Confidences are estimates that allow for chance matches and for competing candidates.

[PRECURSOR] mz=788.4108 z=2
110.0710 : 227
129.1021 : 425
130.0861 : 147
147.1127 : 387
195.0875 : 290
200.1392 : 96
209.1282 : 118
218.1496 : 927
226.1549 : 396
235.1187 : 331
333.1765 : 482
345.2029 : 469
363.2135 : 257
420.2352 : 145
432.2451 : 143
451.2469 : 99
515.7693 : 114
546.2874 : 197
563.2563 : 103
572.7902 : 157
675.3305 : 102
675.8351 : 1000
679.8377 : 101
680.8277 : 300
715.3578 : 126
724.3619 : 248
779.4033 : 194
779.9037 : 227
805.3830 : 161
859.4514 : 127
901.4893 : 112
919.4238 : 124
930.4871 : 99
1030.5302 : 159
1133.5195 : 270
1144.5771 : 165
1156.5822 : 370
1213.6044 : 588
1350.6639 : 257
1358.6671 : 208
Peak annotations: 147.1127 [y1 +K], 218.1496 [y2 +A], 333.1765 [y3 +D], 432.2451 [y4 +V], 546.2874 [y5 +N], 675.3305 [y6 +E], 859.4514 [y8 +AL], 930.4871 [y9 +A], 1156.5822 [y11 +PE], 1213.6044 [y12 +G], 1350.6639 [y13 +H], 675.8351 [y13++], 724.3619 [y14++ +P], 226.1549 [b2 +KP], 363.2135 [b3 +H], 420.2352 [b4 +G], 901.4893 [b9], 451.2469 [b9++], 1030.5302 [b10 +E], 515.7693 [b10++], 1144.5771 [b11 +N], 572.7902 [b11++], 1358.6671 [b13 +VD], 679.8377 [b13++], 715.3578 [b14++ +A], 129.1021 [y1-H2O], 130.0861 [y1-NH3], 200.1392 [y2-H2O], 209.1282 [b2-NH3], 345.2029 [b3-H2O], 779.4033 [parent-H2O++], 195.0875 [internal HG], 235.1187 [internal PH], 110.0710 [imm. H], 779.9037 [parent-H2O++ isotope]
Top candidate: KPHGPEAALENVDAK (confidence 99%)
Elemental formula: C68H110N20O23
Precursor mass error: +1.1 ppm
Matched intensity: 91%
Bonds covered: 12 of 14
Source protein: E3 ubiquitin-protein ligase CBL-B (CBLB, Q13191)
Observed mass: 1574.807 Da

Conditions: Species of origin: Homo sapiens. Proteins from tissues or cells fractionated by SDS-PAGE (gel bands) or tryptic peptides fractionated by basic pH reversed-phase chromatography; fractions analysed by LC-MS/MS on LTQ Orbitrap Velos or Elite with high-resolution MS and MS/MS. Sample details: clinical group: histologically normal; time: adult; material: CD8+ T cells; extract: basic reversed-phase peptide fractionation; method: basic reversed-phase fractionation, LTQ Orbitrap Elite; fraction: 19. The peptides result from digestion with trypsin. Ions fragmented via HCD.